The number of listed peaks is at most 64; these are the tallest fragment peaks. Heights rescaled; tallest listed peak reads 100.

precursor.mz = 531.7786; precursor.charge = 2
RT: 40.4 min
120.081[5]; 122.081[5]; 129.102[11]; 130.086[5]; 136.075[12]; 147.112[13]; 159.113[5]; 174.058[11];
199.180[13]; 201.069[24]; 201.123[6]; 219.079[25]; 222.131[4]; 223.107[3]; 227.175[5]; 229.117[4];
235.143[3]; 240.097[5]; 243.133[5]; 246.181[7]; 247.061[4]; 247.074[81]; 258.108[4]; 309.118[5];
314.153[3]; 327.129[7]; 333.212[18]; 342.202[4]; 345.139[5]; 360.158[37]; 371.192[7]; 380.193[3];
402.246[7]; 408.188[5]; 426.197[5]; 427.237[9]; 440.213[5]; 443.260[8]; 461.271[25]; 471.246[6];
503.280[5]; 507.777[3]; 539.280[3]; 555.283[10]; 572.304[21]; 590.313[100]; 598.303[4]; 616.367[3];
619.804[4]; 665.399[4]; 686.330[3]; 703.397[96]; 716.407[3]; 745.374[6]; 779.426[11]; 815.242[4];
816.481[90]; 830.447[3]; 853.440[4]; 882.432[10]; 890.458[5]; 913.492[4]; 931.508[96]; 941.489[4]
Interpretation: MDLIEQSVK
Probability: 0.99
Other candidates: none
PTMs: none
Precursor error: -0.0 ppm
Matched intensity: 78%
Bonds covered: 8 of 8
Residues whose order the peaks leave open: none
Annotated peaks: 129.10 [y1-H2O], 130.09 [y1-NH3], 147.11 [y1], 199.18 [int(LI-CO)], 201.12 [int(DL-CO)], 219.08 [a2], 222.13 [y4-H2O^2], 227.18 [int(LI)], 229.12 [int(DL)], 240.10 [int(EQ-H2O)], 243.13 [int(IE)], 246.18 [y2], 247.07 [b2], 258.11 [int(EQ)], 327.13 [int(EQS-H2O)], 333.21 [y3], 342.20 [int(DLI)], 345.14 [int(EQS)], 360.16 [b3], 371.19 [int(IEQ)], 443.26 [y4-H2O], 461.27 [y4], 471.25 [int(DLIE)], 572.30 [y5-H2O], 590.31 [y5], 703.40 [y6], 816.48 [y7], 913.49 [y8-H2O], 931.51 [y8]

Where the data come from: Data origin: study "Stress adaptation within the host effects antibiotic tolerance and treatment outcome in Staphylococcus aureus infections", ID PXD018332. Sample organism: Staphylococcus aureus. Insoluble protein fraction digested with trypsin by microwave-assisted digestion (60°C, 30 min), dried, dissolved in 0.1% formic acid; nanoAcquity UPLC coupled to Q Exactive, HCD fragmentation. Sample conditions: extract: insoluble protein fraction, trypsin digest. Protein cleavage by trypsin. Data acquired on Q Exactive.